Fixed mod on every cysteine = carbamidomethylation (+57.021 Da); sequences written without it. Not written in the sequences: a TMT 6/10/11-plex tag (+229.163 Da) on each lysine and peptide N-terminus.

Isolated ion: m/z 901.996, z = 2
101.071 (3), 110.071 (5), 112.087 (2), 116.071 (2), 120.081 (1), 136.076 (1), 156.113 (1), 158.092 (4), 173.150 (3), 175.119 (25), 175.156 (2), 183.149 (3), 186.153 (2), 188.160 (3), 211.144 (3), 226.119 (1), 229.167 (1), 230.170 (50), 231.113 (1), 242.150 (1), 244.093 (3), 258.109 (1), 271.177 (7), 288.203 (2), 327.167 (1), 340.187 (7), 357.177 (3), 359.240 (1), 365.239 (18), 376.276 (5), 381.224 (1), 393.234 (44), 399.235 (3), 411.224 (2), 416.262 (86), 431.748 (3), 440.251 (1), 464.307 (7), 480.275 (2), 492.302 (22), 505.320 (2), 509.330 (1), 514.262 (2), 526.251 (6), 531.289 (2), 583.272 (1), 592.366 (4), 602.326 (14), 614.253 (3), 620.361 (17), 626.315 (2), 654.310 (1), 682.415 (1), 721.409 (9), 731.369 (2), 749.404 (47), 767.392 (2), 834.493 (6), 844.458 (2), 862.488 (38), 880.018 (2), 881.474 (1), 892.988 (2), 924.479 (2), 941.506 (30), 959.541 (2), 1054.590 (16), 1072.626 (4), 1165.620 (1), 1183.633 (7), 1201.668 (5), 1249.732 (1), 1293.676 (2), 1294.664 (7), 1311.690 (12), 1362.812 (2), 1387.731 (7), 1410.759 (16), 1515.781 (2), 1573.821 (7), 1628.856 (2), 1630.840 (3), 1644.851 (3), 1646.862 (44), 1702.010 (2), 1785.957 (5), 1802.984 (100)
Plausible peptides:
- YVQELPLEADGALR (very strong, 99%)
Molecular formula: C78[13C]4H132N19[15N]O25
Theoretical neutral mass: 1801.9777 Da
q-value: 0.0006
Source protein: von Willebrand factor A domain-containing protein 5A (VWA5A, O00534)
Peak assignments:
175.119 → y(1) +R
288.203 → y(2) +L
359.240 → y(3) +A
416.262 → y(4) +G
531.289 → y(5) +D
602.326 → y(6) +A
731.369 → y(7) +E
844.458 → y(8) +L
941.506 → y(9) +P
1054.590 → y(10) +L
1183.633 → y(11) +E
1311.690 → y(12) +Q
1410.759 → y(13) +V
393.234 → b(1) +Y
492.302 → b(2) +V
620.361 → b(3) +Q
749.404 → b(4) +E
862.488 → b(5) +L
959.541 → b(6) +P
1072.626 → b(7) +L
1201.668 → b(8) +E
1387.731 → b(10) +AD
1515.781 → b(12) +GA
158.092 → y(1)-NH3
271.177 → y(2)-NH3
399.235 → y(4)-NH3
514.262 → y(5)-NH3
924.479 → y(9)-NH3
1165.620 → y(11)-H2O
1293.676 → y(12)-H2O
1294.664 → y(12)-NH3
365.239 → a(1)
464.307 → a(2)
592.366 → a(3)
721.409 → a(4)
834.493 → a(5)
892.988 → parent-H2O^2
1802.984 → parent
183.149 → internal LP-CO
211.144 → internal LP
242.150 → internal GAL
244.093 → internal ADG
258.109 → internal QE
340.187 → internal ELP
357.177 → internal VQE
411.224 → internal PLEA
526.251 → internal PLEAD
583.272 → internal PLEADG
101.071 → imm(Q)
112.087 → imm(R-NH3)
136.076 → imm(Y)
230.170 → whole tag

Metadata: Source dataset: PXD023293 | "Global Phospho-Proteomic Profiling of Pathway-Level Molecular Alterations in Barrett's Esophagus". Sample from Homo sapiens. Recorded for this sample: material: esophageal biopsy; multiplexed: Barrett's esophagus, paired adjacent normal and non-Barrett's control biopsies. enzyme=trypsin. Which instrument? Q Exactive HF-X. The peak lists were processed by MaxQuant, which moves fragments of known charge to their 1+ m/z.